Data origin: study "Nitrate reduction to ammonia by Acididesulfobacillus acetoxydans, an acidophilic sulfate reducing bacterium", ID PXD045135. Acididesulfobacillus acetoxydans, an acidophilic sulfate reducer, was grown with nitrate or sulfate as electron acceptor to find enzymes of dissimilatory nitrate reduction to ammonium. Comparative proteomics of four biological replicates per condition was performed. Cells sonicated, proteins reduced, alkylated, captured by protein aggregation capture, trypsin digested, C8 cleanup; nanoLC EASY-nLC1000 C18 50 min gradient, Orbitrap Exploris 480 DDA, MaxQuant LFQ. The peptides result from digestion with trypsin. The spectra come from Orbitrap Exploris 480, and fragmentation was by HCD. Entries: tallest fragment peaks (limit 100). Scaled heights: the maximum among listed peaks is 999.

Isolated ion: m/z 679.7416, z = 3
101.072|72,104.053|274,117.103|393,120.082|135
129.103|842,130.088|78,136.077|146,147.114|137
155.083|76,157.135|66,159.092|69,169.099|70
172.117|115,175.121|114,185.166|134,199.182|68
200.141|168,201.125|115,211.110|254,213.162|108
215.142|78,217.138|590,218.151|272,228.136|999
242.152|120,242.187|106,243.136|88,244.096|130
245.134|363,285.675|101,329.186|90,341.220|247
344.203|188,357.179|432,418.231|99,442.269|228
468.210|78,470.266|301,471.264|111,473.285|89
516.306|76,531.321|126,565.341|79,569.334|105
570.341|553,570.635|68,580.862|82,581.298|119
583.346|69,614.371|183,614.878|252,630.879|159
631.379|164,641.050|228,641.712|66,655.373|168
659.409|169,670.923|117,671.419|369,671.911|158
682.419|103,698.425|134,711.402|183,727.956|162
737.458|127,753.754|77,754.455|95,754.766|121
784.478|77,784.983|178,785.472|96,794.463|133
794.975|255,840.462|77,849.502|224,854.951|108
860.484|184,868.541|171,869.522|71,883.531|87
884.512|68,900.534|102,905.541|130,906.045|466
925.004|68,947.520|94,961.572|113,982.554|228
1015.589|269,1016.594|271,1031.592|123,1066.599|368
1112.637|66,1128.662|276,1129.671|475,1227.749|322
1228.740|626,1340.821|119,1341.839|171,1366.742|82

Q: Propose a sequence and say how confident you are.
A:
1. VQLENLIVLDQLKLAEAK (98%)

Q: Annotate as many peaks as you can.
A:
b2	228.136
y1-H2O	129.103
int(LEN)	357.179
y11	1227.749
b4	470.266
y10	1128.662
y2	218.151
y9 M+1	1016.594
y9	1015.589
b2-NH3	211.110
y11^2+ M+1	614.878
b3	341.220
y8-NH3^2+	442.269
y11^2+	614.371
y6	659.409
a2	200.141
y1	147.114
y16^2+	905.541
y5	531.321
y12	1340.821
y12^2+	670.923
y2-NH3	201.125
y4	418.231
y3-H2O	329.186
y8-NH3	883.531
y1-NH3	130.088
y14^2+	784.478
immonium Q	101.072
Likely also present: MLVLKPAPFMDIVTKYGIKPGAVAR (4+), giving y1 175.121, b2 245.134, b3 344.203, y5 473.285, y6 570.341, y9 868.541